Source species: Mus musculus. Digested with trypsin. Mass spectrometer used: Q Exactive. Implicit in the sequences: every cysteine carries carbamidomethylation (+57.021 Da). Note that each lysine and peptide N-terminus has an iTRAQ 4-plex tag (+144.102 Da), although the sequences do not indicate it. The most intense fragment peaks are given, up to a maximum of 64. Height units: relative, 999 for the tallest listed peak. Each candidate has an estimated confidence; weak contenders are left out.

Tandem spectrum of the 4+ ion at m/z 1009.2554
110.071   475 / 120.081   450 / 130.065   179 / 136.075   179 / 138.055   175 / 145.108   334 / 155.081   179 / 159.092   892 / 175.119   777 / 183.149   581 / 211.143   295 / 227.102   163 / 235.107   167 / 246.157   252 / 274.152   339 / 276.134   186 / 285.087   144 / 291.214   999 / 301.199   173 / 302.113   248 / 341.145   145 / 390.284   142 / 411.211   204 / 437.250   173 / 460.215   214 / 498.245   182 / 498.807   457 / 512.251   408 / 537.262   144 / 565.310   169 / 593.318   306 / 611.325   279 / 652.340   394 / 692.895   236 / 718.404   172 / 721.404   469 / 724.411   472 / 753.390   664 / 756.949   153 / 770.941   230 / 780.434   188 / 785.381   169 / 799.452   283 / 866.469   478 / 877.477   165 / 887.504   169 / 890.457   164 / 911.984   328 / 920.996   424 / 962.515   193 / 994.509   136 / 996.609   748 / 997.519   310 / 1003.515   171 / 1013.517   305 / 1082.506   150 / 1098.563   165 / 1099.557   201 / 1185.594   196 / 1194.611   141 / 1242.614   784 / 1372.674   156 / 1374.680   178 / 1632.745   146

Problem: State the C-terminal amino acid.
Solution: R = arginine.

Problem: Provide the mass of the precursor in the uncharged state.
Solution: 4032.992 Da = 4 × (m/z − 1.00728).

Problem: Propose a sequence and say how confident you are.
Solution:
  EHSLIKPYQGVGSSSM[Oxidation]PLWDFQGSTMLTSQYVR 99%

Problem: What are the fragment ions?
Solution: 159.092: immonium W, 1242.614: y11, 175.119: y1, 996.609: b6, 753.390: y6, 183.149: int PL-CO, 866.469: y7, 110.071: immonium H, 724.411: b5, 721.404: b10^2, 498.807: b6^2, 120.081: immonium F, 920.996: b15-H2O^2, 512.251: int PLWD, 652.340: y5, 274.152: b1, 145.108: whole tag, 997.519: y8, 593.318: b4-H2O, 211.143: int PL, 799.452: b12^2, 611.325: b4, 246.157: a1, 302.113: int WD, 692.895: b9^2, 770.941: b11^2, 411.211: b2, 1099.557: y9+i, 1185.594: y10, 276.134: int FQ, 498.245: b3, 136.075: immonium Y, 437.250: y3, 1003.515: b16^2, 565.310: y4, 1098.563: y9, 877.477: b14-H2O^2, 994.509: b16-H2O^2